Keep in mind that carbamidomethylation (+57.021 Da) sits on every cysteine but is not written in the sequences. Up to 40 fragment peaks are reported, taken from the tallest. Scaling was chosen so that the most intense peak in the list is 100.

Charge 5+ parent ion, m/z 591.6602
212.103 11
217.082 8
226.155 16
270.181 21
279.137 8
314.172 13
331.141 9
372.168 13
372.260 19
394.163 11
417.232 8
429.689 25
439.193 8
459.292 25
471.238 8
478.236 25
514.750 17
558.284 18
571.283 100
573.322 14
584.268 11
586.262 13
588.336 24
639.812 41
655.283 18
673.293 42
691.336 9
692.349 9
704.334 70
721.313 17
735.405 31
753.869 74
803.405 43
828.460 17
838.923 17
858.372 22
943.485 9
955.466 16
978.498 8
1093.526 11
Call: FSHVDSPNSECKGEDATDDQFESPKK
Match probability: 0.90
Other candidates: none
Chemical formula: C123H184N34O49S; Theoretical neutral mass: 2953.2672 Da; Precursor error: -0.9 ppm; Explained intensity: 25%; Bonds covered: 10 of 25; Organism: Homo sapiens; Stretches of unproven order: F1-H3, P7-T17, D19-Q20, P24-K26
Ions assigned:
372.17 → b(3)
372.26 → y(3)
439.19 → SHVD internal
459.29 → y(4)
471.24 → b(4)
586.26 → b(5)
588.34 → y(5)
655.28 → b(6)-H2O
673.29 → b(6)
735.41 → y(6)
978.50 → y(8)
1093.53 → y(9)

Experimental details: Organism(s): Homo sapiens. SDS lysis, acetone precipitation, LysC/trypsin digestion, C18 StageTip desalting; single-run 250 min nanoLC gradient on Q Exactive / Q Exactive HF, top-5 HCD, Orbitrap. Conditions of this sample: material: high-grade serous ovarian tumour tissue; clinical group: high-grade serous ovarian cancer. Digestion was done with trypsin. Note that fragmentation was by HCD.